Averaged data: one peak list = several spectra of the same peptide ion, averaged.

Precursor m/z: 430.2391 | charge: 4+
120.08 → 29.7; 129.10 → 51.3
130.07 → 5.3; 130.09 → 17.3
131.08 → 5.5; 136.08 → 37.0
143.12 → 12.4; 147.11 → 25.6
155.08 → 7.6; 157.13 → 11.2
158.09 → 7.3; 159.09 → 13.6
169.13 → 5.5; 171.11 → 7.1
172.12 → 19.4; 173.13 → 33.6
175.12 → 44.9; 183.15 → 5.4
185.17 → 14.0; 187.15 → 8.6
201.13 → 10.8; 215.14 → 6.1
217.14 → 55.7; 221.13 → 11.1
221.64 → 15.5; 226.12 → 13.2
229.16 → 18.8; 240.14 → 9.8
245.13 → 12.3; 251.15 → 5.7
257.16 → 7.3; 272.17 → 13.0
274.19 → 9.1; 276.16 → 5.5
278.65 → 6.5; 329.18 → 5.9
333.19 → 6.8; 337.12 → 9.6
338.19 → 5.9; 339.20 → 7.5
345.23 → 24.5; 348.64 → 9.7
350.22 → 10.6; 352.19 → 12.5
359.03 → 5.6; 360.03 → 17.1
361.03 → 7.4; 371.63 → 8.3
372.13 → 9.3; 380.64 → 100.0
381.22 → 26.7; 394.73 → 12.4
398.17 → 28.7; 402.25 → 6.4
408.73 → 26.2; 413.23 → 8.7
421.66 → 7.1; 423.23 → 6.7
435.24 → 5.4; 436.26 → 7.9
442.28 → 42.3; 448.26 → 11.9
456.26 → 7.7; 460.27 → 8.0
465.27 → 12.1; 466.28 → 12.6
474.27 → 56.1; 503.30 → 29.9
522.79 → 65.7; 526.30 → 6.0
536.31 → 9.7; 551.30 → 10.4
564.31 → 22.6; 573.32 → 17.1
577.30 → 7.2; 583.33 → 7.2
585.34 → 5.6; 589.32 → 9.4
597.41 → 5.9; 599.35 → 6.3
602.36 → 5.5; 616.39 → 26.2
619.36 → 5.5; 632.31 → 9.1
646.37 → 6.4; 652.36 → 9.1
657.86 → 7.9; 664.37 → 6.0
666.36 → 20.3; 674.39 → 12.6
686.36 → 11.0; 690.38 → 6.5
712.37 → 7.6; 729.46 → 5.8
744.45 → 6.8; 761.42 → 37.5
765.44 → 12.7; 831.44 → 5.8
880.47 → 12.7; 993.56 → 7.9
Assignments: 175.12 -> y1, 274.19 -> y2, 345.23 -> y3, 474.27 -> y4, 674.39 -> y6, 278.65 -> b5²⁺, 352.19 -> b6²⁺, 408.73 -> b7²⁺, 465.27 -> b8²⁺, 522.79 -> b9²⁺, 573.32 -> b10²⁺, 158.09 -> y1-NH3, 257.16 -> y2-NH3, 456.26 -> y4-H2O, 329.18 -> y6-NH3²⁺, 564.31 -> b10-H2O²⁺, 503.30 -> int(EFII), 120.08 -> F immonium
Proposed peptide: RRGGEFIIDTVEAVR - confident, 99%
PTMs: none
Elemental formula: C74H124N24O23
Matched intensity: 26%
From protein: Protein-L-isoaspartate O-methyltransferase (pcm, P0A7A5)
Location: 184-198
Protein's organism: Escherichia coli
Stretches of unproven order: R1-E5

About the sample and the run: The sample under study is from Escherichia coli. The fragmentation method was HCD.